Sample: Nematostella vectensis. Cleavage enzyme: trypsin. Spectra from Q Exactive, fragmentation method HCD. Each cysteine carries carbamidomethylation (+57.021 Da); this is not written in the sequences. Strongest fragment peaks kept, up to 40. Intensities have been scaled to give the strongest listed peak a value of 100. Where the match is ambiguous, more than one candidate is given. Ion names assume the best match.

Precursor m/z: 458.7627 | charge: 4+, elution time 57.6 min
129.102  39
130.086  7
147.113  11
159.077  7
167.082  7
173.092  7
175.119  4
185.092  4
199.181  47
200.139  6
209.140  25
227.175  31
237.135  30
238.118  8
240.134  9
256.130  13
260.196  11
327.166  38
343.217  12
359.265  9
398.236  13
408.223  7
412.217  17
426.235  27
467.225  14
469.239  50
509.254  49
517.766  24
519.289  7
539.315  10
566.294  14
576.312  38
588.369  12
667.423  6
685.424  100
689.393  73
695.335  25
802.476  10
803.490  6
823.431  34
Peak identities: 147.113 [y1 +K], 260.196 [y2 +L], 359.265 [y3 +V], 588.369 [y6 +SAA], 685.424 [y7 +P], 343.217 [y7^2], 237.135 [b2 +HV], 467.225 [b4 +ET], 566.294 [b5 +V], 695.335 [b6 +E], 823.431 [b7 +K], 412.217 [b7^2], 469.239 [b8^2 +N], 517.766 [b9^2 +P], 129.102 [y1-H2O], 130.086 [y1-NH3], 509.254 [b9-NH3^2], 209.140 [a2], 159.077 [internal SA], 167.082 [internal PS-H2O], 185.092 [internal PS], 238.118 [internal PSA-H2O], 256.130 [internal PSA], 327.166 [internal PSAA], 426.235 [internal PSAAV], 539.315 [internal PSAAVL]
Candidate: HVETVEKNPLPSAAVLK (confident)
Modified residues: none
Chemical formula: C82H138N22O25
Precursor mass error: +0.7 ppm
Intensity explained: 69%
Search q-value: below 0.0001
Species: Nematostella vectensis
Neutral mass: 1831.022 Da
Residues whose order the peaks leave open: H1-V2, E3-T4, S12-A14